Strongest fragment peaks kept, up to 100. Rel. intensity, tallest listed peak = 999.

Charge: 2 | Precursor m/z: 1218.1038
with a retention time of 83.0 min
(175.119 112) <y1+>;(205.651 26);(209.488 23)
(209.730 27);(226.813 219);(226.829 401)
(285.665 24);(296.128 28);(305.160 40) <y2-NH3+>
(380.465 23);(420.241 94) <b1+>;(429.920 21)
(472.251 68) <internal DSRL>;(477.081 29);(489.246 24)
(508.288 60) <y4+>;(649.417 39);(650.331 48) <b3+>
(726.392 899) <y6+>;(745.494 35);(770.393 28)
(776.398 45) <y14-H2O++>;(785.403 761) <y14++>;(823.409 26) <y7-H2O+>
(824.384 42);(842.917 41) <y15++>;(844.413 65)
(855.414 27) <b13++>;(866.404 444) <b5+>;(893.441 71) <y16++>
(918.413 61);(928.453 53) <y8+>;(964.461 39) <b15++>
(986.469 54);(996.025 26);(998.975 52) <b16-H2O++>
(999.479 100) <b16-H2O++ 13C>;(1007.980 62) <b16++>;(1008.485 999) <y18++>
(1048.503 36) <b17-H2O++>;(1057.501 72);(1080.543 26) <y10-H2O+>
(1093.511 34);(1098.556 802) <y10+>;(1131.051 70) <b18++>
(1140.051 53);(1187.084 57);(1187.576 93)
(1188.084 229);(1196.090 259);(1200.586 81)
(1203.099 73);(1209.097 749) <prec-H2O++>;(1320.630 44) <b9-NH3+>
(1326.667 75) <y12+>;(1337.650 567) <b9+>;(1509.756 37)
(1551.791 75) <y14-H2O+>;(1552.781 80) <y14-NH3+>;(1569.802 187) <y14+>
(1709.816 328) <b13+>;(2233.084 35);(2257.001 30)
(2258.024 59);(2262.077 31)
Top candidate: (tmtpro)-DTETDSRLDGLSDAFSVFR 0.99
Monoisotopic mass: 2434.1937 Da | Error: -0.3 ppm | Neutral mass: 2434.193 Da

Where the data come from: Digestion protease: trypsin. Instrument | Orbitrap Fusion Lumos.